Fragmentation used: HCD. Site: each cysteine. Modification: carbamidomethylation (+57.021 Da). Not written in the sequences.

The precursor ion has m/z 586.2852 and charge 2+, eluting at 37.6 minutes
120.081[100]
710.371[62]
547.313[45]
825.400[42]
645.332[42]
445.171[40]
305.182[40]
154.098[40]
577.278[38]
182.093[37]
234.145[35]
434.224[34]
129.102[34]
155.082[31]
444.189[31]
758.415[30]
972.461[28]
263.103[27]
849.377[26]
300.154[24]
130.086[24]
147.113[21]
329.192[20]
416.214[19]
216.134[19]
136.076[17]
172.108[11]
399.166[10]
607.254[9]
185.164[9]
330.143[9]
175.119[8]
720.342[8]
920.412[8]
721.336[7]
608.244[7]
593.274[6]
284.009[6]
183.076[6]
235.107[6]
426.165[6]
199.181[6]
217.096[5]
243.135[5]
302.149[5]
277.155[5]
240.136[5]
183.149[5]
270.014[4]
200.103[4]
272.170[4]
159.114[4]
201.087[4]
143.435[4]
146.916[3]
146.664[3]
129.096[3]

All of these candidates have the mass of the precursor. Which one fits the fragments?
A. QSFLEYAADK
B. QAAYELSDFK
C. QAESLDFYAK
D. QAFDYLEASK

Choice D, QAFDYLEASK.

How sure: 99%
Peak annotations:
- imm F, 120.081
- y6, 710.371
- y5, 547.313
- y7, 825.400
- b4-NH3, 445.171
- y3, 305.182
- prec-H2O^2+, 577.278
- b2-H2O, 182.093
- y2, 234.145
- y4, 434.224
- y1-H2O, 129.102
- b4-H2O, 444.189
- y8, 972.461
- FD internal, 263.103
- b7-H2O, 849.377
- y1-NH3, 130.086
- y1, 147.113
- y4-H2O, 416.214
- y2-H2O, 216.134
- imm Y, 136.076
- a2, 172.108
- b5-H2O, 607.254
- b3-NH3, 330.143
- b6-H2O, 720.342
- b8-H2O, 920.412
- b2-NH3, 183.076
- FD-CO internal, 235.107
- FDY internal, 426.165
- LE internal, 243.135
- YL internal, 277.155
- b2, 200.103
- EA internal, 201.087